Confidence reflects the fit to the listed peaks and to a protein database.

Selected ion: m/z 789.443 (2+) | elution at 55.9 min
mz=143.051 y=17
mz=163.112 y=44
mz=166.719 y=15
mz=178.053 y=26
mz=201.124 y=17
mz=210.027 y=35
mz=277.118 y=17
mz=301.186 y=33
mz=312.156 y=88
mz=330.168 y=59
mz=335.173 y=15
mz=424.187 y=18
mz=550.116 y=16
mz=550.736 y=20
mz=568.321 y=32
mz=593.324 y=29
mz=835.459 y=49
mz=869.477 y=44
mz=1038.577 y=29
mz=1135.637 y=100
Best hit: LSELPGPEVLLEPGK
Confidence: highly likely, 90%
Modified residues: none
Molecular formula: C72H120N16O23
Calculated mass: 1576.8712 Da
Bonds covered: 5 of 14
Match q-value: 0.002
Neutral mass: 1576.871 Da
Order not shown by the fragments: L1-S2, G6-E12, P13-K15
Interpreted peaks: 1135.637 -> y11; 312.156 -> b3-H2O; 330.168 -> b3; 301.186 -> y3; 568.321 -> y11 2+; 1038.577 -> y10; 201.124 -> b2

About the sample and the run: The digesting enzyme was trypsin. The measurements used Q Exactive as the mass spectrometer and HCD for fragmentation.